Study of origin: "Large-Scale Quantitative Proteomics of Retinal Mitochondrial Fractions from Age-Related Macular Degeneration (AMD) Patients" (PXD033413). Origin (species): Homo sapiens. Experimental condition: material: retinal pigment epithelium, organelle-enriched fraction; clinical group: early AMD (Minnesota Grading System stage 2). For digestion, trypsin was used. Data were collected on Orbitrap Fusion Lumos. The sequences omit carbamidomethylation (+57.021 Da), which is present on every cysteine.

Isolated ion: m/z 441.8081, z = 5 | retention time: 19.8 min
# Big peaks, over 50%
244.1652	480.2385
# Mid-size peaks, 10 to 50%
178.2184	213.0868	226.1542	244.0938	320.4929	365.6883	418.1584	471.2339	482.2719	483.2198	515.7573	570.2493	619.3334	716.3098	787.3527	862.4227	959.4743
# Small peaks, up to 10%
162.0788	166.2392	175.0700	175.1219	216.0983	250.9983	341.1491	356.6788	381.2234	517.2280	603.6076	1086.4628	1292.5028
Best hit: SSQDVKGEEGSAAPDQHTHPK, confident, 99%
Chemical formula: C90H141N29O36; Theoretical neutral mass: 2204.0094 Da; Bond coverage: 10 of 20; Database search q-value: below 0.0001; Protein match: Cyclic nucleotide-gated channel beta-1 (CNGB1, Q14028); Position in protein: 1157-1177; Taxon: Homo sapiens; Precursor neutral mass: 2204.004 Da; Order not shown by the fragments: Q3-D4, K6-A12, D15-Q16, P20-K21
Matched peaks:
480.24,y8++
244.17,y2+
862.42,y7+
716.31,internal PDQHTH
418.16,b4+
213.09,internal PD
365.69,y6-NH3++
471.23,y8-H2O++
515.76,y9++
482.27,y4+
619.33,y5+
226.15,y2-H2O+
320.49,y8+++
959.47,y8+
244.09,internal QD
517.23,b5+
1086.46,b11-H2O+
175.07,b2+
216.10,internal SQ
381.22,y3+